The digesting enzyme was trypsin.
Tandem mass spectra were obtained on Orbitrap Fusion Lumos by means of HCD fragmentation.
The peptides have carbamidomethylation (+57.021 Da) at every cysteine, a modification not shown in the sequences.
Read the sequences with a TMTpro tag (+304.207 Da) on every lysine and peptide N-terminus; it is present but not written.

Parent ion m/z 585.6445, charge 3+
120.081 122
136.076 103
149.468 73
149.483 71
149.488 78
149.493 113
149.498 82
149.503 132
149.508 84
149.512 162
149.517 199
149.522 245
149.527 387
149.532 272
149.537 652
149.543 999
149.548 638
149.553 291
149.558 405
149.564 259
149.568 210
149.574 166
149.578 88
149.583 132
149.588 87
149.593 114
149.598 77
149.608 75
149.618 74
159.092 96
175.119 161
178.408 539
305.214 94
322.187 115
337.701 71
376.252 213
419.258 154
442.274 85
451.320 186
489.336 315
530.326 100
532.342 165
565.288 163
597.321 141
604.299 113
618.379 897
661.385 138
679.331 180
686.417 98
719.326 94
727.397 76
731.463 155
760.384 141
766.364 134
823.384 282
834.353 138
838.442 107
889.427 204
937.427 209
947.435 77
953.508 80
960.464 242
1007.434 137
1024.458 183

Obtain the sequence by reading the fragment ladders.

The 3+ precursor at m/z 585.6445 corresponds to a neutral mass of 1753.912 Da.

y ions read from the C-terminal end; the starting point is water plus a proton (19.018):
y1 175.119: +156.101 = R
y2 322.187: +147.068 = F
y4 565.288: +243.101 = possibly D + Q, or E + N, or G + W (order not shown)
y5 679.331: +114.043 = N
y6 766.364: +87.033 = S
y7 823.384: +57.020 = G
y8 937.427: +114.043 = N
y9 1024.458: +87.031 = S
Spacing between the final y ion and MH+: 730.46 = residues left unassigned

b series, read from the N-terminus, starting from a proton (1.007):
b1 376.252: +375.245 = A with the terminal +304.21
b2 489.336: +113.084 = L/I
b3 618.379: +129.043 = E
b4 731.463: +113.084 = L/I

These steps get as far as ALELSNGSN[243.101 Da]FR, leaving the gaps open. L = Leu or Ile.

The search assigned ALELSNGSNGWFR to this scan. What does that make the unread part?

243.101 Da is GW, whose residues add up to 243.101.
Peptide mass: 1753.907 Da (calculated).

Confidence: very high
Fragment assignments:
120.081  imm(F)
159.092  imm(W)
175.119  y1
305.214  intact tag
322.187  y2
376.252  b1
489.336  b2
565.288  y4
618.379  b3
679.331  y5
731.463  b4
766.364  y6
823.384  y7
937.427  y8
1007.434  y9-NH3
1024.458  y9